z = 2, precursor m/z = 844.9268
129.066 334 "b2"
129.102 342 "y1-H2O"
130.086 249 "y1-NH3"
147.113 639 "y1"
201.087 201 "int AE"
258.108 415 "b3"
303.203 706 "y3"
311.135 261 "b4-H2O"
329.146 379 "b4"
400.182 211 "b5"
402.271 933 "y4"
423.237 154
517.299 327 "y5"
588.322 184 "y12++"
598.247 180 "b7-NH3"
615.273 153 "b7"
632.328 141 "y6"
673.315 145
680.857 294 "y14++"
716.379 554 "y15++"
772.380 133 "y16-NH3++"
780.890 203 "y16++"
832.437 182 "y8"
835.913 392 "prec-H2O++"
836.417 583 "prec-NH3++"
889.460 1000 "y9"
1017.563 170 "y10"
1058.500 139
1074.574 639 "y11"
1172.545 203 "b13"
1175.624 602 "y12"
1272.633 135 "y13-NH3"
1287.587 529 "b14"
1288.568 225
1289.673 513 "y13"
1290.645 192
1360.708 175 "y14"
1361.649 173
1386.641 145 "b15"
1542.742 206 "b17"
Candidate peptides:
1. GAEAANTGKGSLDDVGVK - 0.99
Modifications: none
Calculated mass: 1687.8377 Da
Cleavages seen: 14 of 17
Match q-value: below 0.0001
From protein: Oligopeptide ABC transporter (Binding lipoprotein) (BATR1942_03350, A0ABM5LUU7)
Position in protein: 146-163
Taxon: Bacillus atrophaeus
Measured neutral mass: 1687.839 Da

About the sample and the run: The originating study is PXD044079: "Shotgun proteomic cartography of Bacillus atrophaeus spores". In terms of species, the sample is from Bacillus atrophaeus ATCC 9372. Recorded for this sample: strain: ATCC 9372; material: spores; extract: SDS-PAGE single band, trypsin digest. Digestion was done with trypsin. Acquisition instrument: Q Exactive HF.